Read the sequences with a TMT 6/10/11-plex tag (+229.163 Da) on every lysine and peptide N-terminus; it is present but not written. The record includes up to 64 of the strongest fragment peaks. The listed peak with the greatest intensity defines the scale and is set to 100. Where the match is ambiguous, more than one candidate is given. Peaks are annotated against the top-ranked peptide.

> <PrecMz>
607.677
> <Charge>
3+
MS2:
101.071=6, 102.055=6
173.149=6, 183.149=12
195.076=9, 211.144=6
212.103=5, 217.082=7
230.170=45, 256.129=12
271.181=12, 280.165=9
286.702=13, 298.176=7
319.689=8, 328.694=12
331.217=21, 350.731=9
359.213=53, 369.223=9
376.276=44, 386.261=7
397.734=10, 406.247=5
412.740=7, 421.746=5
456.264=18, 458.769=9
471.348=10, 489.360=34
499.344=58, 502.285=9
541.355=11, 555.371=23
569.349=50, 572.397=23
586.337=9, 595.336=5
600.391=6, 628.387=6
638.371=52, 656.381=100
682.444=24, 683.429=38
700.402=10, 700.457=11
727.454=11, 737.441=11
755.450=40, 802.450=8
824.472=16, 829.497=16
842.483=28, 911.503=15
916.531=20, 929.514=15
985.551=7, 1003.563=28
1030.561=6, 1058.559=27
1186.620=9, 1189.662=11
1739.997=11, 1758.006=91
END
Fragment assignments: 376.276 = y_1 | 489.360 = y_2 | 359.213 = b_1 | 456.264 = b_2 | 569.349 = b_3 | 656.381 = b_4 | 755.450 = b_5 | 842.483 = b_6 | 929.514 = b_7 | 471.348 = y_2-H2O | 572.397 = y_3-CH4SO | 700.457 = y_4-CH4SO | 638.371 = b_4-H2O | 737.441 = b_5-H2O | 824.472 = b_6-H2O | 911.503 = b_7-H2O | 331.217 = a_1 | 541.355 = a_3 | 628.387 = a_4 | 727.454 = a_5 | 183.149 = int. PI-CO | 211.144 = int. PI | 280.165 = int. PIS-H2O | 298.176 = int. PIS | 101.071 = imm(Q) | 102.055 = imm(E) | 230.170 = whole tag
Candidate sequences:
* EPISVSSQQM[+15.9949]LK - 99%
Chemical formula: C73[13C]8H139N17[15N]2O25S
Theoretical neutral mass: 1820.0119 Da
Share of listed intensity explained: 54%
Bonds covered: 9 of 11
From protein: Carbonic anhydrase 2 (CA2, P00921)
Organism: Bos taurus

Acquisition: The sample was sourced from Canis lupus familiaris. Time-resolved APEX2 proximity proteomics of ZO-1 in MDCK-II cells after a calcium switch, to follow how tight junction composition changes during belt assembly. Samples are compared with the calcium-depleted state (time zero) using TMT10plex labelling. Sample conditions: strain: MDCK-II. Peptides were generated by digestion with trypsin. The mass spectrometer was Orbitrap Fusion Lumos.